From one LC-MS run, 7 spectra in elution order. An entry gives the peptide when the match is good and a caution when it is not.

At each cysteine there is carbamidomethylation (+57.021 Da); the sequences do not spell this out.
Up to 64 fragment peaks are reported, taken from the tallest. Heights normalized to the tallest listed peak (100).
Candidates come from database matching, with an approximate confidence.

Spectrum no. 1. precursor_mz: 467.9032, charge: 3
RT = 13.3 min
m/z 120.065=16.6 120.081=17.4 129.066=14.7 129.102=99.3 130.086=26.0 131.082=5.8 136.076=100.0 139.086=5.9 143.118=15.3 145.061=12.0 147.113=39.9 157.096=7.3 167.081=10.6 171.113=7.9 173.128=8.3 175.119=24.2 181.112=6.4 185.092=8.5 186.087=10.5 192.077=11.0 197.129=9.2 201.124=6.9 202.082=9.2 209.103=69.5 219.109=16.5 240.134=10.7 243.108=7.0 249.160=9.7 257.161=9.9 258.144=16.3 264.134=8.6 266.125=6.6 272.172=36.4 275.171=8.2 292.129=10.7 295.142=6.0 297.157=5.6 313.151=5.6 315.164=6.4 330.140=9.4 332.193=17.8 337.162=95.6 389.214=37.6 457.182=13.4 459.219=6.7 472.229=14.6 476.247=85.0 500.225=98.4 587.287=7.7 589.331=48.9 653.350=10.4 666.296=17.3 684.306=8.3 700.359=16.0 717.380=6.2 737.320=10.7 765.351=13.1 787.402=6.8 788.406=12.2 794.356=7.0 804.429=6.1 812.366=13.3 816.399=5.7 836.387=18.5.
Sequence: AHQYPSQLSGGQK with an M+1 precursor (0.99)
Modified residues: none
Calculated mass: 1399.6844 Da
Cleavages seen: 11 of 12
Neutral mass: 1400.688 Da (M+1 peak)
Residues the ladder does not order: A1-H2
Ion assignments:
m/z 120.065=16.6[unknown] 120.081=17.4[unknown] 129.066=14.7[unknown] 129.102=99.3[y1-H2O] 130.086=26.0[y1-NH3] 131.082=5.8[unknown] 136.076=100.0[imm Y] 139.086=5.9[unknown] 143.118=15.3[unknown] 145.061=12.0[internal SG] 147.113=39.9[y1] 157.096=7.3[internal PS-CO] 167.081=10.6[internal PS-H2O] 171.113=7.9[unknown] 173.128=8.3[internal LS-CO] 175.119=24.2[unknown] 181.112=6.4[unknown] 185.092=8.5[internal PS] 186.087=10.5[internal GQ] 192.077=11.0[unknown] 197.129=9.2[unknown] 201.124=6.9[internal LS] 202.082=9.2[internal SGG] 209.103=69.5[b2] 219.109=16.5[unknown] 240.134=10.7[unknown] 243.108=7.0[internal GGQ] 249.160=9.7[unknown] 257.161=9.9[y2-H2O] 258.144=16.3[y2-NH3] 264.134=8.6[internal QY-CO] 266.125=6.6[internal HQ] 272.172=36.4[unknown] 275.171=8.2[y2] 292.129=10.7[internal QY] 295.142=6.0[internal PSQ-H2O] 297.157=5.6[unknown] 313.151=5.6[internal PSQ] 315.164=6.4[y3-NH3] 330.140=9.4[internal SGGQ] 332.193=17.8[y3] 337.162=95.6[b3] 389.214=37.6[y4] 457.182=13.4[unknown] 459.219=6.7[y5-NH3] 472.229=14.6[a4] 476.247=85.0[y5] 500.225=98.4[b4] 587.287=7.7[unknown] 589.331=48.9[y6] 653.350=10.4[unknown] 666.296=17.3[b6-H2O] 684.306=8.3[b6] 700.359=16.0[y7-NH3] 717.380=6.2[unknown] 737.320=10.7[unknown] 765.351=13.1[unknown] 787.402=6.8[y8-NH3] 788.406=12.2[y8-NH3 13C] 794.356=7.0[b7-H2O] 804.429=6.1[y8] 812.366=13.3[b7] 816.399=5.7[unknown] 836.387=18.5[unknown].

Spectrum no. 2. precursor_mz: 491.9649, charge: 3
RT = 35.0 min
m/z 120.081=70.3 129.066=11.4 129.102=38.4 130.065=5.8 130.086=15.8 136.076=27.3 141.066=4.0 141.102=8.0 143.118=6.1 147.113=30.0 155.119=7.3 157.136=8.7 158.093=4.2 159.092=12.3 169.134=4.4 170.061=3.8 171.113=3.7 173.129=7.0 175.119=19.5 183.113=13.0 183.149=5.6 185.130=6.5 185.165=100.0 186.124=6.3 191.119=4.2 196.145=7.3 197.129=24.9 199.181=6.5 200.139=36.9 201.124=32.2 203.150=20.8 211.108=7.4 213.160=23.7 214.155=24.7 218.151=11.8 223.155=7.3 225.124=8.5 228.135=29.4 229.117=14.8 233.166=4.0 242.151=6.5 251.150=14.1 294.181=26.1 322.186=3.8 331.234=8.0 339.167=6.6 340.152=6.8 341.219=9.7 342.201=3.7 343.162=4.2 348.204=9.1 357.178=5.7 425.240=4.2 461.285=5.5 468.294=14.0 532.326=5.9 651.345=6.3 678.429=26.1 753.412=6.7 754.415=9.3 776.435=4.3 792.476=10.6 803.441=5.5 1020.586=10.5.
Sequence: QVIDILNKNK[Methyl]FK (0.75); QVIDILNK[Methyl]NKFK (0.10)
Neutral mass: 1472.873 Da
Ion assignments, taking the likeliest candidate:
m/z 120.081=70.3[imm F] 129.066=11.4[unknown] 129.102=38.4[y1-H2O] 130.065=5.8[unknown] 130.086=15.8[y1-NH3] 136.076=27.3[unknown] 141.066=4.0[unknown] 141.102=8.0[unknown] 143.118=6.1[unknown] 147.113=30.0[y1] 155.119=7.3[unknown] 157.136=8.7[unknown] 158.093=4.2[unknown] 159.092=12.3[unknown] 169.134=4.4[unknown] 170.061=3.8[unknown] 171.113=3.7[unknown] 173.129=7.0[unknown] 175.119=19.5[unknown] 183.113=13.0[unknown] 183.149=5.6[unknown] 185.130=6.5[unknown] 185.165=100.0[unknown] 186.124=6.3[unknown] 191.119=4.2[unknown] 196.145=7.3[unknown] 197.129=24.9[unknown] 199.181=6.5[unknown] 200.139=36.9[a2] 201.124=32.2[unknown] 203.150=20.8[unknown] 211.108=7.4[b2-NH3] 213.160=23.7[unknown] 214.155=24.7[unknown] 218.151=11.8[unknown] 223.155=7.3[unknown] 225.124=8.5[unknown] 228.135=29.4[b2] 229.117=14.8[unknown] 233.166=4.0[unknown] 242.151=6.5[unknown] 251.150=14.1[unknown] 294.181=26.1[y2] 322.186=3.8[unknown] 331.234=8.0[unknown] 339.167=6.6[unknown] 340.152=6.8[unknown] 341.219=9.7[b3] 342.201=3.7[internal IDI] 343.162=4.2[unknown] 348.204=9.1[unknown] 357.178=5.7[unknown] 425.240=4.2[unknown] 461.285=5.5[unknown] 468.294=14.0[unknown] 532.326=5.9[y4-H2O] 651.345=6.3[unknown] 678.429=26.1[y5] 753.412=6.7[unknown] 754.415=9.3[unknown] 776.435=4.3[unknown] 792.476=10.6[y6] 803.441=5.5[unknown] 1020.586=10.5[b9-H2O].

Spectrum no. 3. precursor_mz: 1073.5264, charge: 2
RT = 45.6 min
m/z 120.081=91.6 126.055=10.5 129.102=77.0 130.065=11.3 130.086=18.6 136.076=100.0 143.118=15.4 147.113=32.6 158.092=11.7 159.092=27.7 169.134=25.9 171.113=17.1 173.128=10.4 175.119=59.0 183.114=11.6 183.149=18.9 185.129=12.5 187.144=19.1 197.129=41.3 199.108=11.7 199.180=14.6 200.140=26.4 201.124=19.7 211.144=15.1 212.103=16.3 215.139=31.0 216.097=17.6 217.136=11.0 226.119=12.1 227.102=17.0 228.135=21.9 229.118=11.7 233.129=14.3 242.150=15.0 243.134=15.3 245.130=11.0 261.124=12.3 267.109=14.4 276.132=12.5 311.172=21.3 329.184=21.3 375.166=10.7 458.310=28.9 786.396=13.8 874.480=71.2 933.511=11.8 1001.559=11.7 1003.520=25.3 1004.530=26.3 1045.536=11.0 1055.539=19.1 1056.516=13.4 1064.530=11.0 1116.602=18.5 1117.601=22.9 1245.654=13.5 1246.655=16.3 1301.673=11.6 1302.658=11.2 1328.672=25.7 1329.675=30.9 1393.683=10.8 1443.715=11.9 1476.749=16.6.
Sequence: LTDFGAFM[Oxidation]EIEPGFDGLIR with an M+2 precursor (0.90)
Modified residues: oxidation on M8
Calculated mass: 2143.0296 Da
Cleavages seen: 7 of 18
Neutral mass: 2145.038 Da (M+2 peak)
Residues the ladder does not order: L1-T2, D3-M8, P12-D15, G16-I18
Ion assignments:
m/z 120.081=91.6[imm F] 126.055=10.5[unknown] 129.102=77.0[unknown] 130.065=11.3[unknown] 130.086=18.6[unknown] 136.076=100.0[unknown] 143.118=15.4[unknown] 147.113=32.6[unknown] 158.092=11.7[y1-NH3] 159.092=27.7[unknown] 169.134=25.9[unknown] 171.113=17.1[unknown] 173.128=10.4[unknown] 175.119=59.0[y1] 183.114=11.6[unknown] 183.149=18.9[unknown] 185.129=12.5[unknown] 187.144=19.1[a2] 197.129=41.3[b2-H2O] 199.108=11.7[unknown] 199.180=14.6[unknown] 200.140=26.4[unknown] 201.124=19.7[unknown] 211.144=15.1[unknown] 212.103=16.3[unknown] 215.139=31.0[b2] 216.097=17.6[unknown] 217.136=11.0[unknown] 226.119=12.1[unknown] 227.102=17.0[unknown] 228.135=21.9[unknown] 229.118=11.7[unknown] 233.129=14.3[unknown] 242.150=15.0[unknown] 243.134=15.3[unknown] 245.130=11.0[unknown] 261.124=12.3[unknown] 267.109=14.4[unknown] 276.132=12.5[internal FGA] 311.172=21.3[unknown] 329.184=21.3[unknown] 375.166=10.7[unknown] 458.310=28.9[y4] 786.396=13.8[unknown] 874.480=71.2[y8] 933.511=11.8[unknown] 1001.559=11.7[unknown] 1003.520=25.3[y9] 1004.530=26.3[y9 13C] 1045.536=11.0[unknown] 1055.539=19.1[unknown] 1056.516=13.4[unknown] 1064.530=11.0[unknown] 1116.602=18.5[y10] 1117.601=22.9[y10 13C] 1245.654=13.5[y11] 1246.655=16.3[y11 13C] 1301.673=11.6[unknown] 1302.658=11.2[unknown] 1328.672=25.7[unknown] 1329.675=30.9[unknown] 1393.683=10.8[unknown] 1443.715=11.9[unknown] 1476.749=16.6[unknown].

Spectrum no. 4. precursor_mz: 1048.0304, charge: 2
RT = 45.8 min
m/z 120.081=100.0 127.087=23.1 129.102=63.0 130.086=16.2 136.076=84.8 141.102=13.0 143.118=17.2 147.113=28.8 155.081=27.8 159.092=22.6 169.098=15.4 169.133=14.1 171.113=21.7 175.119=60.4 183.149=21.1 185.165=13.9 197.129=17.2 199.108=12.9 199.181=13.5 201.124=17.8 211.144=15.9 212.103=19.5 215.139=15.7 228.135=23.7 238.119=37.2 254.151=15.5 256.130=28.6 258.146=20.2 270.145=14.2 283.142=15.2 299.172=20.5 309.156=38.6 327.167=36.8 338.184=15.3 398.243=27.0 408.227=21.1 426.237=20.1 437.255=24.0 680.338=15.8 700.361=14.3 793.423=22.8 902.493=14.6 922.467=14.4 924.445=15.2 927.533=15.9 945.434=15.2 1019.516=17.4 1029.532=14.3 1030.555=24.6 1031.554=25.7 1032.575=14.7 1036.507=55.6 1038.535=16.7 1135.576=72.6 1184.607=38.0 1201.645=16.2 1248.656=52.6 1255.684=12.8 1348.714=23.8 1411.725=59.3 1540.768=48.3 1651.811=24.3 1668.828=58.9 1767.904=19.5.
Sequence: GPTAVQEYIVNEIQDVYR with an M+1 precursor (0.99)
Modified residues: none
Calculated mass: 2093.0429 Da
Cleavages seen: 15 of 17
Neutral mass: 2094.046 Da (M+1 peak)
Residues the ladder does not order: G1-P2, Q14-D15
Ion assignments:
m/z 120.081=100.0[unknown] 127.087=23.1[a2] 129.102=63.0[unknown] 130.086=16.2[unknown] 136.076=84.8[imm Y] 141.102=13.0[unknown] 143.118=17.2[internal AV-CO] 147.113=28.8[unknown] 155.081=27.8[b2] 159.092=22.6[unknown] 169.098=15.4[unknown] 169.133=14.1[unknown] 171.113=21.7[internal AV] 175.119=60.4[y1] 183.149=21.1[unknown] 185.165=13.9[unknown] 197.129=17.2[unknown] 199.108=12.9[internal PT] 199.181=13.5[unknown] 201.124=17.8[unknown] 211.144=15.9[unknown] 212.103=19.5[unknown] 215.139=15.7[unknown] 228.135=23.7[a3] 238.119=37.2[b3-H2O] 254.151=15.5[unknown] 256.130=28.6[b3] 258.146=20.2[unknown] 270.145=14.2[internal PTA] 283.142=15.2[unknown] 299.172=20.5[a4] 309.156=38.6[b4-H2O] 327.167=36.8[b4] 338.184=15.3[y2] 398.243=27.0[a5] 408.227=21.1[b5-H2O] 426.237=20.1[b5] 437.255=24.0[y3] 680.338=15.8[y5] 700.361=14.3[unknown] 793.423=22.8[y6] 902.493=14.6[unknown] 922.467=14.4[y7] 924.445=15.2[unknown] 927.533=15.9[unknown] 945.434=15.2[unknown] 1019.516=17.4[unknown] 1029.532=14.3[unknown] 1030.555=24.6[unknown] 1031.554=25.7[unknown] 1032.575=14.7[unknown] 1036.507=55.6[y8] 1038.535=16.7[prec-H2O²⁺] 1135.576=72.6[y9] 1184.607=38.0[unknown] 1201.645=16.2[unknown] 1248.656=52.6[y10] 1255.684=12.8[unknown] 1348.714=23.8[unknown] 1411.725=59.3[y11] 1540.768=48.3[y12] 1651.811=24.3[y13-NH3] 1668.828=58.9[y13] 1767.904=19.5[y14].

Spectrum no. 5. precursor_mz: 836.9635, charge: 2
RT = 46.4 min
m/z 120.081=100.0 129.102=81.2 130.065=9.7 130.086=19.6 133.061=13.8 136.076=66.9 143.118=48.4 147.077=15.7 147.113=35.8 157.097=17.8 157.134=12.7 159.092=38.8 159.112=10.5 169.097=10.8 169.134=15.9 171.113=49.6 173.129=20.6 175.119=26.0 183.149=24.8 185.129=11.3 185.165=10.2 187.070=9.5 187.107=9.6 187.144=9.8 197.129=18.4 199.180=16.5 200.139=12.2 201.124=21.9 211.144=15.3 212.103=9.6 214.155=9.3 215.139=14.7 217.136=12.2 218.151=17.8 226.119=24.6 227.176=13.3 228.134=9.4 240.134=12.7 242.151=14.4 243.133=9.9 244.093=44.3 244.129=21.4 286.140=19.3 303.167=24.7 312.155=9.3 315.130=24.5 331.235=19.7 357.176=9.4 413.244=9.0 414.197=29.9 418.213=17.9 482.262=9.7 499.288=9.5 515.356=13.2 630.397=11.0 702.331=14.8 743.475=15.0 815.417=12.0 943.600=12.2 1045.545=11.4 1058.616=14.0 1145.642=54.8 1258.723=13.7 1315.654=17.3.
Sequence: VADQISDSILDAILAK with an M+1 precursor (0.99)
Modified residues: none
Calculated mass: 1670.9091 Da
Cleavages seen: 10 of 15
Neutral mass: 1671.912 Da (M+1 peak)
Residues the ladder does not order: V1-A2, D7-I9, L10-D11, A12-I13
Ion assignments:
m/z 120.081=100.0[unknown] 129.102=81.2[y1-H2O] 130.065=9.7[unknown] 130.086=19.6[y1-NH3] 133.061=13.8[unknown] 136.076=66.9[unknown] 143.118=48.4[a2] 147.077=15.7[unknown] 147.113=35.8[y1] 157.097=17.8[unknown] 157.134=12.7[unknown] 159.092=38.8[unknown] 159.112=10.5[unknown] 169.097=10.8[unknown] 169.134=15.9[unknown] 171.113=49.6[b2] 173.129=20.6[unknown] 175.119=26.0[unknown] 183.149=24.8[unknown] 185.129=11.3[unknown] 185.165=10.2[unknown] 187.070=9.5[unknown] 187.107=9.6[unknown] 187.144=9.8[unknown] 197.129=18.4[unknown] 199.180=16.5[unknown] 200.139=12.2[y2-H2O] 201.124=21.9[y2-NH3] 211.144=15.3[unknown] 212.103=9.6[unknown] 214.155=9.3[unknown] 215.139=14.7[unknown] 217.136=12.2[unknown] 218.151=17.8[y2] 226.119=24.6[unknown] 227.176=13.3[unknown] 228.134=9.4[unknown] 240.134=12.7[unknown] 242.151=14.4[unknown] 243.133=9.9[unknown] 244.093=44.3[unknown] 244.129=21.4[unknown] 286.140=19.3[b3] 303.167=24.7[unknown] 312.155=9.3[unknown] 315.130=24.5[internal ADQ] 331.235=19.7[y3] 357.176=9.4[internal DQI] 413.244=9.0[unknown] 414.197=29.9[b4] 418.213=17.9[unknown] 482.262=9.7[unknown] 499.288=9.5[unknown] 515.356=13.2[y5] 630.397=11.0[unknown] 702.331=14.8[unknown] 743.475=15.0[y7] 815.417=12.0[unknown] 943.600=12.2[unknown] 1045.545=11.4[unknown] 1058.616=14.0[y10] 1145.642=54.8[y11] 1258.723=13.7[y12] 1315.654=17.3[unknown].

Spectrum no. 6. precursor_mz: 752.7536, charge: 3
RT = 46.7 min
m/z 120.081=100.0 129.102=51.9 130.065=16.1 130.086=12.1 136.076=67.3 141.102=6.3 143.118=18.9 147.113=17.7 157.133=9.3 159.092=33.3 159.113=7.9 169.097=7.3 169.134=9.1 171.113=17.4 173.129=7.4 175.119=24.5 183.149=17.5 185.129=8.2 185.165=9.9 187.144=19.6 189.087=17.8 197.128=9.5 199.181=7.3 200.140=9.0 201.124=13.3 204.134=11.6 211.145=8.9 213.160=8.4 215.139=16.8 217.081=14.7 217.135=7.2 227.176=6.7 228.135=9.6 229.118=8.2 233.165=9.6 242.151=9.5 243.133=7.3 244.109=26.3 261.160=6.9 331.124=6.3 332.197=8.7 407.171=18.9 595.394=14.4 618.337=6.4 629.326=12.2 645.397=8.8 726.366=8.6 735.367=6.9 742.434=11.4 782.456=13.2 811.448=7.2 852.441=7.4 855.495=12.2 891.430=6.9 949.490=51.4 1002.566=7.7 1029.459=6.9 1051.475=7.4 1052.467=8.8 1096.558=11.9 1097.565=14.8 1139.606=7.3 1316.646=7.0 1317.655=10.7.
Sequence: KSEGDIILFIDEIHTLVGAGK with an M+1 precursor (0.75); none of these (0.25)
Neutral mass: 2255.239 Da (M+1 peak)
Ion assignments:
m/z 120.081=100.0[imm F] 129.102=51.9[y1-H2O] 130.065=16.1[unknown] 130.086=12.1[y1-NH3] 136.076=67.3[unknown] 141.102=6.3[unknown] 143.118=18.9[unknown] 147.113=17.7[y1] 157.133=9.3[unknown] 159.092=33.3[unknown] 159.113=7.9[unknown] 169.097=7.3[unknown] 169.134=9.1[unknown] 171.113=17.4[unknown] 173.129=7.4[unknown] 175.119=24.5[unknown] 183.149=17.5[unknown] 185.129=8.2[unknown] 185.165=9.9[unknown] 187.144=19.6[unknown] 189.087=17.8[unknown] 197.128=9.5[unknown] 199.181=7.3[unknown] 200.140=9.0[unknown] 201.124=13.3[unknown] 204.134=11.6[y2] 211.145=8.9[unknown] 213.160=8.4[unknown] 215.139=16.8[unknown] 217.081=14.7[unknown] 217.135=7.2[unknown] 227.176=6.7[unknown] 228.135=9.6[internal VGA] 229.118=8.2[unknown] 233.165=9.6[unknown] 242.151=9.5[unknown] 243.133=7.3[unknown] 244.109=26.3[unknown] 261.160=6.9[unknown] 331.124=6.3[unknown] 332.197=8.7[y4] 407.171=18.9[unknown] 595.394=14.4[unknown] 618.337=6.4[y12-NH3²⁺] 629.326=12.2[unknown] 645.397=8.8[y7] 726.366=8.6[b7-NH3] 735.367=6.9[unknown] 742.434=11.4[unknown] 782.456=13.2[y8] 811.448=7.2[unknown] 852.441=7.4[unknown] 855.495=12.2[unknown] 891.430=6.9[unknown] 949.490=51.4[unknown] 1002.566=7.7[unknown] 1029.459=6.9[unknown] 1051.475=7.4[unknown] 1052.467=8.8[unknown] 1096.558=11.9[unknown] 1097.565=14.8[unknown] 1139.606=7.3[y11] 1316.646=7.0[unknown] 1317.655=10.7[unknown].

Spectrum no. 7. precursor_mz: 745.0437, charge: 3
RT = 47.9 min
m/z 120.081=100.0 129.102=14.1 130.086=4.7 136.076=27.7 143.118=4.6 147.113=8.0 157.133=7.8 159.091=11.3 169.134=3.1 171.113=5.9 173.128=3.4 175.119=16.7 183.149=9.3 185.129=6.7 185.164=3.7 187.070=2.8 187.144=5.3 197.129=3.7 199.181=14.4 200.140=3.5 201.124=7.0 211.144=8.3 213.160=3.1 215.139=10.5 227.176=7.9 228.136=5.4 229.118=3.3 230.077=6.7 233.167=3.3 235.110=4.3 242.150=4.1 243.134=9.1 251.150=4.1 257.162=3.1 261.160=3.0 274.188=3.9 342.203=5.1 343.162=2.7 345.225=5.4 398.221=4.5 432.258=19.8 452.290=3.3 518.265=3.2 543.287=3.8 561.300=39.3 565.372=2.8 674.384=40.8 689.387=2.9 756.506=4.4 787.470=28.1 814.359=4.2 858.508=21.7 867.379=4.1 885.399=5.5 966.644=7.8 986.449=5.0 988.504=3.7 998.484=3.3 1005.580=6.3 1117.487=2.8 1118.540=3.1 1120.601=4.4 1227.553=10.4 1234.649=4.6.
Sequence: IGYTTYDALNDFALLESAVR with an M+1 precursor (0.99)
Modified residues: none
Calculated mass: 2231.1110 Da
Cleavages seen: 14 of 19
Neutral mass: 2232.109 Da (M+1 peak)
Residues the ladder does not order: I1-G2, Y3-D7
Ion assignments:
m/z 120.081=100.0[imm F] 129.102=14.1[unknown] 130.086=4.7[unknown] 136.076=27.7[imm Y] 143.118=4.6[a2] 147.113=8.0[unknown] 157.133=7.8[internal AL-CO] 159.091=11.3[unknown] 169.134=3.1[unknown] 171.113=5.9[b2] 173.128=3.4[unknown] 175.119=16.7[y1] 183.149=9.3[unknown] 185.129=6.7[internal AL] 185.164=3.7[unknown] 187.070=2.8[internal DA] 187.144=5.3[unknown] 197.129=3.7[unknown] 199.181=14.4[internal LL-CO] 200.140=3.5[internal LN-CO] 201.124=7.0[unknown] 211.144=8.3[unknown] 213.160=3.1[unknown] 215.139=10.5[internal LE-CO] 227.176=7.9[internal LL] 228.136=5.4[internal LN] 229.118=3.3[unknown] 230.077=6.7[internal ND] 233.167=3.3[unknown] 235.110=4.3[unknown] 242.150=4.1[unknown] 243.134=9.1[internal LE] 251.150=4.1[unknown] 257.162=3.1[y2-NH3] 261.160=3.0[unknown] 274.188=3.9[y2] 342.203=5.1[unknown] 343.162=2.7[internal LND] 345.225=5.4[y3] 398.221=4.5[unknown] 432.258=19.8[y4] 452.290=3.3[unknown] 518.265=3.2[b5-H2O] 543.287=3.8[y5-H2O] 561.300=39.3[y5] 565.372=2.8[unknown] 674.384=40.8[y6] 689.387=2.9[unknown] 756.506=4.4[unknown] 787.470=28.1[y7] 814.359=4.2[b7] 858.508=21.7[y8] 867.379=4.1[unknown] 885.399=5.5[b8] 966.644=7.8[unknown] 986.449=5.0[unknown] 988.504=3.7[unknown] 998.484=3.3[b9] 1005.580=6.3[y9] 1117.487=2.8[unknown] 1118.540=3.1[unknown] 1120.601=4.4[y10] 1227.553=10.4[b11] 1234.649=4.6[y11].

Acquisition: Digestion: trypsin. The fragmentation method was HCD, and the measurements were made on Q Exactive HF.